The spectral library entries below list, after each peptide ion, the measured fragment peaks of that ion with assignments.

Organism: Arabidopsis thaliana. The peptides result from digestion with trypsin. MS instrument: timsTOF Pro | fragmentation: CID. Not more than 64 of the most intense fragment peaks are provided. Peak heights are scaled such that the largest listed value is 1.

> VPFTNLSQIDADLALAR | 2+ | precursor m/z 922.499
282.147 : 0.03, 303.136 : 0.01, 346.182 : 0.02, 395.201 : 0.02,
418.235 : 0.02, 428.290 : 0.02, 428.306 : 0.04, 496.255 : 0.03,
531.296 : 0.02 = a5, 542.281 : 0.03, 543.370 : 0.14 = y5, 559.288 : 0.02 = b5,
559.307 : 0.02, 607.778 : 0.04, 611.344 : 0.01, 645.391 : 0.03,
671.850 : 0.03, 672.380 : 0.05 = b6, 729.438 : 0.03 = y7, 747.389 : 0.01,
754.901 : 0.02, 759.405 : 0.02 = b7, 764.936 : 0.03, 784.417 : 0.03,
793.409 : 0.01, 796.496 : 0.02, 797.357 : 0.01, 816.917 : 0.05,
825.952 : 0.02, 844.453 : 0.04 = y8, 853.647 : 0.08, 854.413 : 0.03,
861.450 : 0.02, 864.003 : 0.04, 864.965 : 0.03, 865.479 : 0.01,
870.446 : 0.02 = b8-NH3, 883.433 : 0.02, 886.505 : 0.01, 888.455 : 0.03,
894.471 : 0.02, 901.494 : 0.02, 912.500 : 0.03, 915.036 : 0.04,
915.978 : 0.02, 918.437 : 0.02, 957.537 : 0.02 = y9, 960.582 : 0.02,
999.563 : 0.03, 1001.543 : 0.01, 1027.546 : 0.02, 1070.583 : 0.02,
1087.887 : 0.03, 1106.819 : 0.03, 1111.058 : 0.04, 1111.577 : 0.04,
1150.262 : 0.01, 1172.662 : 0.03, 1173.654 : 0.06, 1251.548 : 0.02,
1362.024 : 0.03, 1744.950 : 0.17 = y16, 1825.995 : 0.12, 1844.016 : 1.00 = p
Estimated confidence: 99%

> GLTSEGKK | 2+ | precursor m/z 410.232
254.155 : 0.01 = b3-H2O, 275.201 : 0.01, 275.211 : 0.03 = y2, 296.161 : 0.03,
297.158 : 0.02 = internal EGK-H2O, 297.174 : 0.01, 300.121 : 0.02 = internal TSE-H2O, 314.220 : 0.01 = y3-H2O,
315.170 : 0.02 = internal EGK, 316.187 : 0.01, 318.132 : 0.02 = internal TSE, 323.177 : 0.03,
332.232 : 0.13 = y3, 333.180 : 0.01, 333.243 : 0.01, 339.134 : 0.01,
341.184 : 0.01 = b4-H2O, 375.158 : 0.03, 384.197 : 0.02, 402.203 : 0.03 = internal SEGK,
420.214 : 0.02, 442.234 : 0.01, 443.265 : 0.07 = y4-H2O, 452.216 : 0.02,
461.277 : 0.15 = y4, 471.258 : 0.01, 485.245 : 0.02, 503.251 : 0.05,
513.285 : 0.02, 521.262 : 0.05, 530.297 : 0.05 = y5-H2O, 530.314 : 0.01,
548.268 : 0.01, 548.311 : 0.46 = y5, 548.316 : 0.01, 548.331 : 0.01,
556.316 : 0.01, 558.300 : 0.02, 587.318 : 0.02, 596.309 : 0.02,
605.333 : 0.02, 614.316 : 0.02, 614.330 : 0.03, 631.315 : 0.01,
631.347 : 0.12 = y6-H2O, 641.335 : 0.01, 649.321 : 0.02, 649.355 : 0.02 = y6,
649.360 : 1.00, 659.343 : 0.05, 673.358 : 0.01 = b7, 691.368 : 0.01,
762.443 : 0.03 = y7, 783.427 : 0.02, 801.456 : 0.07, 819.470 : 0.03 = p
Estimated confidence: 99%

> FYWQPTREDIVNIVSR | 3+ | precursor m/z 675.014
283.150 : 0.08 = a2, 299.118 : 0.01, 311.143 : 0.06 = b2, 311.152 : 0.04,
315.148 : 0.04 = internal WQ, 361.229 : 0.04 = y3, 400.198 : 0.01, 400.236 : 0.01,
474.314 : 0.02 = y4, 474.333 : 0.02, 475.320 : 0.02, 497.221 : 0.11 = b3,
514.245 : 0.02, 514.268 : 0.02 = internal REDI, 541.324 : 0.02, 554.777 : 0.01 = b8++,
560.642 : 0.03, 565.968 : 0.01, 586.009 : 0.01, 588.355 : 0.09 = y5,
588.372 : 0.04, 597.280 : 0.01, 598.308 : 0.01, 599.286 : 0.01 = internal PTRED,
600.285 : 0.02, 600.852 : 0.02 = y10++, 611.639 : 0.02, 612.286 : 0.04 = b9++,
614.853 : 0.01, 625.281 : 0.05 = b4, 626.340 : 0.02, 630.293 : 0.01,
630.985 : 0.01, 651.302 : 0.01, 651.374 : 0.02 = y11++, 668.820 : 0.02 = b10++,
669.710 : 0.01, 687.423 : 0.08 = y6, 698.358 : 0.01, 763.958 : 0.04,
765.452 : 0.02, 775.380 : 0.03 = b12++, 791.936 : 0.02, 800.509 : 0.02 = y7,
830.401 : 0.05, 830.426 : 0.03, 839.462 : 0.03, 848.463 : 0.05 = y14-NH3++,
857.531 : 0.01, 929.982 : 0.01 = y15-NH3++, 939.526 : 0.02, 968.563 : 0.02,
1308.647 : 0.05, 1381.770 : 0.05 = y12-NH3, 1397.866 : 0.02, 1398.789 : 0.96 = y12,
1400.840 : 0.08, 1508.834 : 0.07 = y13-H2O, 1526.842 : 0.26 = y13, 1712.850 : 0.03,
1712.931 : 1.00 = y14, 1875.998 : 0.11 = y15, 2005.016 : 0.02, 2023.056 : 0.21 = p
Estimated confidence: 99%

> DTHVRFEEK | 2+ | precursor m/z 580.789
257.173 : 0.07, 276.163 : 0.05, 343.238 : 0.06, 357.180 : 0.05,
368.689 : 0.08, 378.699 : 0.07 = b6++, 392.706 : 0.07, 409.208 : 0.04,
437.191 : 0.05, 443.165 : 0.03, 447.729 : 0.04, 448.233 : 0.06,
450.753 : 0.06, 476.770 : 0.06, 505.272 : 0.04, 506.540 : 0.05,
507.256 : 0.05, 508.251 : 0.03, 508.778 : 0.07, 529.785 : 0.04,
550.295 : 0.05, 552.261 : 0.07 = y4, 562.777 : 0.05, 563.290 : 0.04,
571.761 : 0.04, 571.799 : 0.14, 572.282 : 0.04 = p-NH3++, 573.301 : 0.04,
589.368 : 0.03, 608.303 : 0.04, 611.258 : 0.04, 611.285 : 0.03,
613.345 : 0.05, 620.251 : 0.06, 627.263 : 0.03, 661.369 : 0.06,
691.383 : 0.07, 698.459 : 0.05, 708.383 : 0.10, 713.399 : 0.07,
733.334 : 0.06, 749.346 : 0.03, 767.399 : 0.04, 771.423 : 0.04,
778.385 : 0.04, 807.435 : 0.06 = y6, 807.460 : 0.05, 812.345 : 0.04,
812.540 : 0.04, 814.425 : 0.04, 839.450 : 0.04, 857.445 : 0.16,
876.457 : 0.05, 885.425 : 0.25 = b7, 900.473 : 0.03, 906.453 : 0.06,
911.530 : 0.03, 932.508 : 0.05, 944.508 : 0.27 = y7, 945.493 : 0.03,
973.507 : 0.04, 987.513 : 0.06, 1159.642 : 0.30, 1160.593 : 1.00
Estimated confidence: 95%